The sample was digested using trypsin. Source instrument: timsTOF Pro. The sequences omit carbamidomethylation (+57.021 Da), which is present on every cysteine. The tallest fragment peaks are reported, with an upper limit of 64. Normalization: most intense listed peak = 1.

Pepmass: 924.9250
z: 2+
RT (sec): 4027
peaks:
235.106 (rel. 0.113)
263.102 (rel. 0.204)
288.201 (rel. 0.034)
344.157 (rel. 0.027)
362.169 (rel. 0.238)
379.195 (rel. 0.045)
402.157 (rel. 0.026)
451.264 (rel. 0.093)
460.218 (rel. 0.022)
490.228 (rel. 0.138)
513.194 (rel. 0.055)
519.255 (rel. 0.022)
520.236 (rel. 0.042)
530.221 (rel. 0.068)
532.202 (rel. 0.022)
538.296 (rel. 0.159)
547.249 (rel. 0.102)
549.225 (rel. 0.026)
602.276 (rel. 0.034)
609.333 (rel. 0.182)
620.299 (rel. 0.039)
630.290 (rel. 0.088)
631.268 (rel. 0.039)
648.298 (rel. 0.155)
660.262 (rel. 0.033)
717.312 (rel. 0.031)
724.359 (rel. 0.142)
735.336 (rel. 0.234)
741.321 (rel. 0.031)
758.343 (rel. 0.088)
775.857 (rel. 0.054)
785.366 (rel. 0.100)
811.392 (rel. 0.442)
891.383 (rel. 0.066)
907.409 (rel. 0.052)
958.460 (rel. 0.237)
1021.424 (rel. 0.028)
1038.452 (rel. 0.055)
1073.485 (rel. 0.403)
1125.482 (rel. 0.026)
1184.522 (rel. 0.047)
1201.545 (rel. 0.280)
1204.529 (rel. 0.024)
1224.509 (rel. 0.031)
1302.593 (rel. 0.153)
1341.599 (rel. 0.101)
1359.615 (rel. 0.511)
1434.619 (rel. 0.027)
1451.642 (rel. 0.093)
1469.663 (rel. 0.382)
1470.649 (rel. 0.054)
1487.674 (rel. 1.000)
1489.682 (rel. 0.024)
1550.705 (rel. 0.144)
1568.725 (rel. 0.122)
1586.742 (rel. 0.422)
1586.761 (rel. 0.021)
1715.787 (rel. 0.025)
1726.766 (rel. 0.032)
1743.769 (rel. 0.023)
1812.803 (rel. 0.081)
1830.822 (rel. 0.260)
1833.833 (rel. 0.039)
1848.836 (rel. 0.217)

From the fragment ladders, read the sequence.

A precursor at m/z 924.9250 with charge 2+ means a neutral mass of 1847.835 Da.

y series, read from the C-terminus, starting from water plus a proton (19.018):
y2 288.201: +269.183 = tentatively L/I + R, order unknown
y3 451.264: +163.063 = Y
y4 538.296: +87.032 = S
y5 609.333: +71.037 = A
y6 724.359: +115.026 = D
y7 811.392: +87.033 = S
y8 958.460: +147.068 = F
y9 1073.485: +115.025 = D
y10 1201.545: +128.060 = Q
y11 1302.593: +101.048 = T
y12 1359.615: +57.022 = G
y13 1487.674: +128.059 = Q
y14 1586.742: +99.068 = V
How far from the last y ion to MH+? 262.10 = tentatively D + F, or M + M, order unknown

Reading the b ions from the N-terminus, with a proton (1.007) as the start:
b2 263.102: +262.095 = tentatively D + F, or M + M, order unknown
b3 362.169: +99.067 = V
b4 490.228: +128.059 = Q
b5 547.249: +57.021 = G
b6 648.298: +101.049 = T
b8 891.383: +243.085 = tentatively D + Q, or E + N, or G + W, order unknown
b9 1038.452: +147.069 = F
b10 1125.482: +87.030 = S

Reading, N- to C-terminus: (262.095 Da)VQGTQDFSDASY(269.183 Da) (unresolved stretches are given as masses).

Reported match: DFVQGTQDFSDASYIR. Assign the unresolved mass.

- DF: calculated 262.095, observed 262.095
- IR: calculated 269.185, observed 269.183
The peptide's calculated mass is 1847.833 Da.

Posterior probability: 99%
Ions assigned:
ion	m/z
y2 +IR	288.201
y3 +Y	451.264
y4 +S	538.296
y5 +A	609.333
y6 +D	724.359
y7 +S	811.392
y8 +F	958.460
y9 +D	1073.485
y10 +Q	1201.545
y11 +T	1302.593
y12 +G	1359.615
y13 +Q	1487.674
y14 +V	1586.742
b2 +DF	263.102
b3 +V	362.169
b4 +Q	490.228
b5 +G	547.249
b6 +T	648.298
b8 +QD	891.383
b9 +F	1038.452
b10 +S	1125.482
y10-NH3	1184.522
y12-H2O	1341.599
y13-H2O	1469.663
y13-NH3	1470.649
y13-H2O(2+)	735.336
y14-H2O	1568.725
y14-NH3(2+)	785.366
y15-H2O	1715.787
b3-H2O	344.157
b5-NH3	530.221
b6-H2O	630.290
b6-NH3	631.268
b7-H2O	758.343
b9-NH3	1021.424
a2	235.106
a5	519.255
a6	620.299
prec	1848.836